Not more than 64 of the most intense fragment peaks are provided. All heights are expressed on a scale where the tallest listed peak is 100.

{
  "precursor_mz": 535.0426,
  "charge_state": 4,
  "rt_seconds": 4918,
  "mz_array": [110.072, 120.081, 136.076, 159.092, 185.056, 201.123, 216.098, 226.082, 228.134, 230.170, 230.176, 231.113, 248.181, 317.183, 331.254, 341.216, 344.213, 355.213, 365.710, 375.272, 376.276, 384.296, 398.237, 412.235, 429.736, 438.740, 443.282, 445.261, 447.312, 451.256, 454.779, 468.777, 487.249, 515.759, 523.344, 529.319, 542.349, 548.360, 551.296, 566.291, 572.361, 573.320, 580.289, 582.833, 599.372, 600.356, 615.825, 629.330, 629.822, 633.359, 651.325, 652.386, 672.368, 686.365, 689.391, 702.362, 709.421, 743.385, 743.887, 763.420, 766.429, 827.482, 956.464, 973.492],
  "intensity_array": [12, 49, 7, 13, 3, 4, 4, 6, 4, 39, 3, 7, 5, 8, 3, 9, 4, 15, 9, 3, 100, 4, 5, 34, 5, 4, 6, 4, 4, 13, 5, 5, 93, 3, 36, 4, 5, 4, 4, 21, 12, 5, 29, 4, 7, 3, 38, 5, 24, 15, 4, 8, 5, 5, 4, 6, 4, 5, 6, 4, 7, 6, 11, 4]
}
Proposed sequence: (+229.16)-SQQERDWVLNEFK(+229.16) [0.99]
Molecular formula: C90[13C]8H151N23[15N]2O28
Calculated monoisotopic mass: 2136.1369 Da
Intensity explained: 58%
Bonds covered: 11 of 12
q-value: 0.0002
From protein: Probable ATP-dependent RNA helicase DDX5 (DDX5, P17844)
Position in protein: 376-388
Neutral mass: 2136.141 Da
Labelled peaks: y1 376.276, b6²⁺ 487.249, immonium F 120.081, whole tag 230.170, y2 523.344, b7²⁺ 580.289, b8²⁺ 629.822, immonium W 159.092, b6-NH3 956.464, y3 652.386, y4 766.429, b10²⁺ iso1 743.887, b4 702.362, b10²⁺ 743.385, b9²⁺ 686.365, b3 573.320, b5²⁺ 429.736, y7²⁺ 582.833, b2 445.261, int LN 228.134, b6 973.492

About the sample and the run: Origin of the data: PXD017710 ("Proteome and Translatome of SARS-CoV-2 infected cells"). organism=Homo sapiens. Experimental condition: run type: fraction series; material: cells; fraction: 4. Cleaved with trypsin. Acquisition details: instrument Q Exactive HF, fragmentation HCD.